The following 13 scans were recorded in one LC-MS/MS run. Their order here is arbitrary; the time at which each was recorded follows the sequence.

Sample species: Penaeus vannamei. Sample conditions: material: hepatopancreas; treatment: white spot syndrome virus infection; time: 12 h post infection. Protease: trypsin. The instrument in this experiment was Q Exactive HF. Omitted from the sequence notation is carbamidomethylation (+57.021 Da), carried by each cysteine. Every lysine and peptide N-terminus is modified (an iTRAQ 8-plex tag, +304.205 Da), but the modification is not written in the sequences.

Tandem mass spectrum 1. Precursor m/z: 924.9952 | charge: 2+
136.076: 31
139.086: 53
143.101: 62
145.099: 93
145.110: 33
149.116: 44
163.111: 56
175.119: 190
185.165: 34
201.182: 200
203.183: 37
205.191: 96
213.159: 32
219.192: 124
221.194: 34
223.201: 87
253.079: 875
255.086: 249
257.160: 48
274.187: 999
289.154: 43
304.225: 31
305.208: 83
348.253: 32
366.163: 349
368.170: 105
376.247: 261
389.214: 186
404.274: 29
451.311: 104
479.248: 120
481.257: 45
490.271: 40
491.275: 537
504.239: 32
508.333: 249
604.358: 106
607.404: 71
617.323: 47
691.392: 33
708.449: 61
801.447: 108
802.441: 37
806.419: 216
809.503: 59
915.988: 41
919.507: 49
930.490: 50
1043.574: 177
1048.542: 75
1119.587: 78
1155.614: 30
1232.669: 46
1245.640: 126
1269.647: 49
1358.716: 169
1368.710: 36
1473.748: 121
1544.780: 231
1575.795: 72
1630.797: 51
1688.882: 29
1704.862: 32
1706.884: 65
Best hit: ADISDIEAILDDVR
Probability correct: 0.99
Peak labels: 175.119 y1, 257.160 y2-NH3, 274.187 y2, 348.253 a1, 376.247 b1, 389.214 y3, 491.275 b2, 504.239 y4, 604.358 b3, 617.323 y5, 691.392 b4, 801.447 y7, 806.419 b5, 915.988 prec-H2O++, 919.507 b6, 930.490 y8, 1043.574 y9, 1048.542 b7, 1119.587 b8, 1232.669 b9, 1245.640 y11, 1358.716 y12, 1473.748 y13, 1575.795 b12
Eluted at 56.1 min

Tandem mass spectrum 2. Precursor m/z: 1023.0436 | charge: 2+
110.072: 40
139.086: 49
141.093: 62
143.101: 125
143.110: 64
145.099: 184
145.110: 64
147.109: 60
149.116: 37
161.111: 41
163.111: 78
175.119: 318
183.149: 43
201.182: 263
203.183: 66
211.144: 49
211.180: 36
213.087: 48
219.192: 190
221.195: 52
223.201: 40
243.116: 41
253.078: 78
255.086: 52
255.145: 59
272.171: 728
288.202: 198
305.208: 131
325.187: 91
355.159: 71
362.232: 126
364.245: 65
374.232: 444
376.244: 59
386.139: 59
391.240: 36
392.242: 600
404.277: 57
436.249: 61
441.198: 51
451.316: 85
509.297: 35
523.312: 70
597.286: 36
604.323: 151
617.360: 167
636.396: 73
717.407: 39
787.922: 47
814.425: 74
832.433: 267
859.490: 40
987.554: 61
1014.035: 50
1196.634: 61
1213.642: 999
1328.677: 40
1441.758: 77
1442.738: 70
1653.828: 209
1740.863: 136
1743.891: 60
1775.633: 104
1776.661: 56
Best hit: SPDLDPEQLESLELR
Probability correct: 0.99
Peak labels: 175.119 y1, 213.087 internal-PD, 288.202 y2, 355.159 internal-PEQ, 364.245 a1, 392.242 b1, 441.198 internal-PDLD, 597.286 internal-PEQLE, 604.323 b3, 617.360 y5, 717.407 b4, 814.425 b5-H2O, 832.433 b5, 859.490 y7, 987.554 y8, 1014.035 prec-H2O++, 1213.642 y10, 1328.677 y11, 1441.758 y12, 1653.828 y14
Eluted at 48.7 min

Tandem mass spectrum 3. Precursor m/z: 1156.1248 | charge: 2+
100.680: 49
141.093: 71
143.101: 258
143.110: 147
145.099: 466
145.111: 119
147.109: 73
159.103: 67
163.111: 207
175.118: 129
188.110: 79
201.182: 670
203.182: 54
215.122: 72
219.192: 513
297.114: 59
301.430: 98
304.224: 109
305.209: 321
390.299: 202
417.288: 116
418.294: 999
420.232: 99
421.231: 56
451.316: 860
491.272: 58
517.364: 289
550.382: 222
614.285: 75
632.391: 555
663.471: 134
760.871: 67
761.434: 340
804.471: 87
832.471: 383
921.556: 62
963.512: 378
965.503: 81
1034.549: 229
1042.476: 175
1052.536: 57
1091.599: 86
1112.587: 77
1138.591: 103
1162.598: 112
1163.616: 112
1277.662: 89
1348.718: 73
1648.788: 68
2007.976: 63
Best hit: LVDEAMAQNNEELVK
Probability correct: 0.99
Peak labels: 390.299 a1, 418.294 b1, 451.316 y1, 517.364 b2, 550.382 y2, 632.391 b3, 663.471 y3, 761.434 b4, 804.471 a5, 832.471 b5, 921.556 y5, 963.512 b6, 1034.549 b7, 1162.598 b8, 1648.788 b12
Eluted at 44.0 min

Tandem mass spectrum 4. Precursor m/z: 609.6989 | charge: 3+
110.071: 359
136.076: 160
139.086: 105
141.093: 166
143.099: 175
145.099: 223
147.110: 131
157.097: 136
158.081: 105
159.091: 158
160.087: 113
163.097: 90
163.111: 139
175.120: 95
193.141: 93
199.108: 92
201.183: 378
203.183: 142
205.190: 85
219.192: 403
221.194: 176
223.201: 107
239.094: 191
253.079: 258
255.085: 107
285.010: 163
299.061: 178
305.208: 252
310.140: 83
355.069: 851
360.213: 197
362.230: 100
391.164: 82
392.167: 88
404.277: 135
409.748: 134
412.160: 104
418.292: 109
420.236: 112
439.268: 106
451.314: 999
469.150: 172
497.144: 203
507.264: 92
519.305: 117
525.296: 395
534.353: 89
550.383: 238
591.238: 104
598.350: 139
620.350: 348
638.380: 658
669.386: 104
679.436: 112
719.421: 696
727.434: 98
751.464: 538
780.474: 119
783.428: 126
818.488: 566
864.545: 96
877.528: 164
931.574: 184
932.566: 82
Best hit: DSIVVIINAM[+15.9949]K
Probability correct: 0.99
Peak labels: 305.208 intact tag, 420.236 b1, 451.314 y1, 507.264 b2, 534.353 y2-CH4SO, 598.350 y2, 620.350 b3, 669.386 y3, 719.421 b4, 783.428 y4, 818.488 b5, 931.574 b6
Eluted at 44.8 min

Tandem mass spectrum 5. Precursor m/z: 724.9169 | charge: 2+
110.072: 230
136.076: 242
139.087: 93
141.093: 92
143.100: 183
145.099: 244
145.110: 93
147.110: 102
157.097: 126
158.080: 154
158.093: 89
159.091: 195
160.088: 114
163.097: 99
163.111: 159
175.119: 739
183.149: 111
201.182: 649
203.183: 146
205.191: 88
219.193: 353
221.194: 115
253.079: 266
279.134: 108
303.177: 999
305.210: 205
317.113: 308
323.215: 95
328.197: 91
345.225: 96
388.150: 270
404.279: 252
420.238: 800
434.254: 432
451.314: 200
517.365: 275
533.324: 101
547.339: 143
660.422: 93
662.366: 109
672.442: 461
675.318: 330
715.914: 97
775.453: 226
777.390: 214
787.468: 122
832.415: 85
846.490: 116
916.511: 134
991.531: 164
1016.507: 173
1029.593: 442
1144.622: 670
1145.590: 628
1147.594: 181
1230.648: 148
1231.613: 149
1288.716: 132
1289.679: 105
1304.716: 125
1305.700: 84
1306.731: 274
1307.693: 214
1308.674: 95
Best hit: DLEDTLIAVR
Probability correct: 0.99
Peak labels: 158.093 y1-NH3, 175.119 y1, 328.197 y3-NH3, 345.225 y3, 420.238 b1, 533.324 b2, 662.366 b3, 672.442 y6, 715.914 prec-H2O++, 777.390 b4, 787.468 y7, 916.511 y8, 991.531 b6, 1029.593 y9
Eluted at 45.6 min

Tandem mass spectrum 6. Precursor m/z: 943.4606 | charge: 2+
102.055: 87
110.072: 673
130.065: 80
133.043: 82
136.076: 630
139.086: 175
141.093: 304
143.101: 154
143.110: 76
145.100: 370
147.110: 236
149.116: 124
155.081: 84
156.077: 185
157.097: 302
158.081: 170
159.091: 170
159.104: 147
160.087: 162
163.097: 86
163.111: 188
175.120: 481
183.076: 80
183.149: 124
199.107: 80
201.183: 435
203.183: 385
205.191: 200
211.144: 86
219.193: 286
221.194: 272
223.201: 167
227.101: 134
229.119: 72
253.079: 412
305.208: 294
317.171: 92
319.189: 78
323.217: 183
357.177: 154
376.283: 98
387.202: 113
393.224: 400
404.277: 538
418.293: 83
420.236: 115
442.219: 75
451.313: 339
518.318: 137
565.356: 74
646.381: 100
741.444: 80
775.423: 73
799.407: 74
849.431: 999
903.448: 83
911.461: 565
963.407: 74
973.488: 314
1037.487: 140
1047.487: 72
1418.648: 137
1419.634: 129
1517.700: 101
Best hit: VNQEM[+15.9949]DPLMDFAR
Probability correct: 0.99
Peak labels: 102.055 E immonium, 175.120 y1, 376.283 a1, 393.224 y3, 404.277 b1, 518.318 b2, 646.381 b3, 775.423 b4, 849.431 y7, 911.461 prec-CH4SO++, 973.488 b6-CH4SO, 1037.487 b6, 1047.487 y9-CH4SO
Eluted at 46.6 min

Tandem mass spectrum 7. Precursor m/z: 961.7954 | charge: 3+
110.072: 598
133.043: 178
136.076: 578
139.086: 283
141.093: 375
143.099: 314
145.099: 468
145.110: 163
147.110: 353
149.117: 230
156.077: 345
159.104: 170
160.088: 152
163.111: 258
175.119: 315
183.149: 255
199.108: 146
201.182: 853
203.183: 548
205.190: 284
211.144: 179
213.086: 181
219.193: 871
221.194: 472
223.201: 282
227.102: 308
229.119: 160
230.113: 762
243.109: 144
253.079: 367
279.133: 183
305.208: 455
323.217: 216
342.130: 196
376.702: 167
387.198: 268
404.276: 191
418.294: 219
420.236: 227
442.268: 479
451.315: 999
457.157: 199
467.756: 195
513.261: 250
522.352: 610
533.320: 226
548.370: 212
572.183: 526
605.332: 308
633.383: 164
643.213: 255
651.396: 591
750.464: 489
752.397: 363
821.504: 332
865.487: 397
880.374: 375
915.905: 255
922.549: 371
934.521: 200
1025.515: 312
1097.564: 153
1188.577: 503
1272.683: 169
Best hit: HYFICYPEDDDAMTAVEAK
Probability correct: 0.99
Peak labels: 110.072 H immonium, 133.043 C(cam) immonium, 136.076 Y immonium, 342.130 internal-PED, 376.702 b3++, 442.268 b1, 451.315 y1, 457.157 internal-PEDD, 513.261 b5++, 522.352 y2, 572.183 internal-PEDDD, 605.332 b2, 633.383 y3-H2O, 643.213 internal-PEDDDA, 651.396 y3, 750.464 y4, 752.397 b3, 821.504 y5, 865.487 b4, 880.374 b11++, 915.905 b12++, 922.549 y6, 1025.515 b5, 1188.577 b6
Eluted at 43.6 min

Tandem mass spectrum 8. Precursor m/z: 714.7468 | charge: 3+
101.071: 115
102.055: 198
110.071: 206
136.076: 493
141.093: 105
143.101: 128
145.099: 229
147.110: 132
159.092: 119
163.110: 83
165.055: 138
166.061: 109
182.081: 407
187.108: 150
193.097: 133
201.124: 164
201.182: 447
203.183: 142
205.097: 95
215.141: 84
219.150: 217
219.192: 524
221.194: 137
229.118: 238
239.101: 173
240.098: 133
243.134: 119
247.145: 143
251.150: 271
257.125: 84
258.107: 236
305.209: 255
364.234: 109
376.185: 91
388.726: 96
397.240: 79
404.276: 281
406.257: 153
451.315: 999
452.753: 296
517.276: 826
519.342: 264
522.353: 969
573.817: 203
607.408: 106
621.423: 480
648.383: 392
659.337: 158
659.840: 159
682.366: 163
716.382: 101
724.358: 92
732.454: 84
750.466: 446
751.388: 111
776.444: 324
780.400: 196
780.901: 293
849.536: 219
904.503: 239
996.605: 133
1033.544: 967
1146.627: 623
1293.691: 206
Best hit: TLEQQELFVEVAK
Probability correct: 0.99
Peak labels: 101.071 Q immonium, 102.055 E immonium, 201.124 internal-VE-CO, 219.150 internal-FV-CO, 229.118 internal-VE, 240.098 internal-EQ-H2O, 243.134 internal-LE, 247.145 internal-FV, 257.125 internal-QQ, 258.107 internal-EQ, 376.185 internal-FVE, 406.257 b1, 451.315 y1, 519.342 b2, 522.353 y2, 621.423 y3, 648.383 b3, 732.454 y4-H2O, 750.466 y4, 776.444 b4, 849.536 y5, 904.503 b5, 996.605 y6, 1033.544 b6, 1146.627 b7, 1293.691 b8
Eluted at 46.6 min

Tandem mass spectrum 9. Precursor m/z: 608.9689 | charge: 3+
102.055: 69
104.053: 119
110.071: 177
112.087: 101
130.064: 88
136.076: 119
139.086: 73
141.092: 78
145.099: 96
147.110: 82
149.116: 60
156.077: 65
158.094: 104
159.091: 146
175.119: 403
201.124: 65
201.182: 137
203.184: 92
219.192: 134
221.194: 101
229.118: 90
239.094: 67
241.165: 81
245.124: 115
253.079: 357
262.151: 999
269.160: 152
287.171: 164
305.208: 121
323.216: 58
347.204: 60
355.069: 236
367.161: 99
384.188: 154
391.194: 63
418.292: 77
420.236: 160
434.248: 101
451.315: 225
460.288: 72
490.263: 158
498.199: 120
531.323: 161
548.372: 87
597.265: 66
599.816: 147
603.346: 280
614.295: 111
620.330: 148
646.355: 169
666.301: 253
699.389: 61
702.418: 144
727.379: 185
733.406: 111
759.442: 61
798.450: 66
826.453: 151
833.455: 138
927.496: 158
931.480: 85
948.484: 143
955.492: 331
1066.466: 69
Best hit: DMDLDGDLDALTAR
Probability correct: 0.99
Peak labels: 104.053 M immonium, 112.087 R-NH3 immonium, 158.094 y1-NH3, 175.119 y1, 347.204 y3, 420.236 b1, 460.288 y4, 531.323 y5, 646.355 y6, 666.301 b3, 759.442 y7, 931.480 y9, 1066.466 b7
Eluted at 48.7 min

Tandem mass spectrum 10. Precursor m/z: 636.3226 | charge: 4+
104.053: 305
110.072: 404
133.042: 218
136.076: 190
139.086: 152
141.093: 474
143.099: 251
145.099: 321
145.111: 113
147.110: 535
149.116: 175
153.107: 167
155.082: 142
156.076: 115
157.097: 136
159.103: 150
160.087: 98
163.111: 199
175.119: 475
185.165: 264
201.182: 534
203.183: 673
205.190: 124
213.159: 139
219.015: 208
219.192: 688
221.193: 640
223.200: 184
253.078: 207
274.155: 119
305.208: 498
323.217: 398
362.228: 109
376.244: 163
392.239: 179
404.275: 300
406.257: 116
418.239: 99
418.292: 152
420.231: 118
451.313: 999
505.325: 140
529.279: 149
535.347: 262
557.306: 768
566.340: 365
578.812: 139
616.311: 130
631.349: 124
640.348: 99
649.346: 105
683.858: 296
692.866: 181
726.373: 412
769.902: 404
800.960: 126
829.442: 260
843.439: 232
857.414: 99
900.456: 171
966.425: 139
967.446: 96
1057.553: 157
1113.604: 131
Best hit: TCKDPSSPGFMCDK
Probability correct: 0.99
Peak labels: 104.053 M immonium, 133.042 C(cam) immonium, 305.208 intact tag, 406.257 b1, 451.313 y1, 557.306 b4++, 566.340 y2, 640.348 b6-H2O++, 649.346 b6++, 683.858 b7-H2O++, 692.866 b7++, 726.373 y3, 769.902 b9++, 843.439 b10++, 857.414 y4, 900.456 b11-NH3++, 1113.604 b4
Eluted at 58.1 min

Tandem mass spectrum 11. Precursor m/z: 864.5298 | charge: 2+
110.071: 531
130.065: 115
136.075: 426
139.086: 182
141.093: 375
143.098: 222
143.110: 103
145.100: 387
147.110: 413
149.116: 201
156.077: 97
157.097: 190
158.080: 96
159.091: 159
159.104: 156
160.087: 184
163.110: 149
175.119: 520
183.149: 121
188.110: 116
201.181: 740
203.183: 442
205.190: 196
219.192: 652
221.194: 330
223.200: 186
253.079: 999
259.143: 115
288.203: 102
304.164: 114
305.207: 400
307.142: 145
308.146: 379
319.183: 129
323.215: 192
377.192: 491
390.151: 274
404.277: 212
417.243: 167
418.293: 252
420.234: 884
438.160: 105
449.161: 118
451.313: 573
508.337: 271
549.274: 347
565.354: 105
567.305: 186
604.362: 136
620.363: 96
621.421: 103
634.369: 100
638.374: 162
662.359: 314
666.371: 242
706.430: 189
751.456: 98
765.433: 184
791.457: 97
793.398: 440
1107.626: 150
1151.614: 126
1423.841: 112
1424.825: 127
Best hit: DFVVTQLIGK
Probability correct: 0.99
Peak labels: 420.234 b1, 451.313 y1, 508.337 y2, 567.305 b2, 621.421 y3, 638.374 a3, 666.371 b3, 765.433 b4, 1107.626 b7
Eluted at 50.8 min

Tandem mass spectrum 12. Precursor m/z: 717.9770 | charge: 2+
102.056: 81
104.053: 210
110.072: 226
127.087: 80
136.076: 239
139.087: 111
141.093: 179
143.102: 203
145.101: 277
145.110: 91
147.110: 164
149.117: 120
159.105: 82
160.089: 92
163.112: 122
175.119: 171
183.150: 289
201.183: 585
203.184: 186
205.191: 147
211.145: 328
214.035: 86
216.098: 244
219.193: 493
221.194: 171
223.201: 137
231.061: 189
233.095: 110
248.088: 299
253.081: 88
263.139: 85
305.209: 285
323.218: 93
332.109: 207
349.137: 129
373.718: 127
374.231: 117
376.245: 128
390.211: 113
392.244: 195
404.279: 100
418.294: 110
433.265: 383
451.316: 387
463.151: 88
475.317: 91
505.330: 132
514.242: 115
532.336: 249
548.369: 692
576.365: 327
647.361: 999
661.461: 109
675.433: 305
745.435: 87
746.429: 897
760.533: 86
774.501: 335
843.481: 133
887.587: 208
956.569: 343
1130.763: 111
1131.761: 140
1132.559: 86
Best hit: SLAVVLPK
Probability correct: 0.99
Peak labels: 392.244 b1, 451.316 y1, 505.330 b2, 548.369 y2, 576.365 b3, 661.461 y3, 675.433 b4, 774.501 b5, 887.587 b6
Eluted at 41.2 min

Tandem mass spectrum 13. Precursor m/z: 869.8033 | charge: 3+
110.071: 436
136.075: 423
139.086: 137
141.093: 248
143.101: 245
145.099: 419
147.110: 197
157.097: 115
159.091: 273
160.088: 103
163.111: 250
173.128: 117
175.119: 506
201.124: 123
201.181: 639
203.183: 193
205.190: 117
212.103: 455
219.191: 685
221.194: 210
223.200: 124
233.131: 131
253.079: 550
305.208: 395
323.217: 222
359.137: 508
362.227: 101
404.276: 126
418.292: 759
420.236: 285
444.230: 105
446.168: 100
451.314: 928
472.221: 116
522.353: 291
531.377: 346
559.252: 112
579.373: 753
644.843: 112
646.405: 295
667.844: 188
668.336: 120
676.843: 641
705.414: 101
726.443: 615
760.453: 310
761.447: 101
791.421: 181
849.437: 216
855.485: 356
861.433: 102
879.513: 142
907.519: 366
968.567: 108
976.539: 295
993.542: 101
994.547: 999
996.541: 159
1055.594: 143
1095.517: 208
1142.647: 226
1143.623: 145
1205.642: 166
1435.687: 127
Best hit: LIDNFSPNM[+15.9949]ISSLEFGAK
Probability correct: 0.99
Peak labels: 359.137 internal-PNM[+15.9949], 418.292 b1, 446.168 internal-SPNM[+15.9949], 451.314 y1, 472.221 internal-PNM[+15.9949]I, 522.353 y2, 531.377 b2, 559.252 internal-PNM[+15.9949]IS, 579.373 y3, 646.405 b3, 726.443 y4, 760.453 b4, 855.485 y5, 907.519 b5, 968.567 y6, 976.539 b6-H2O, 994.547 b6, 1055.594 y7, 1205.642 b8
Eluted at 53.8 min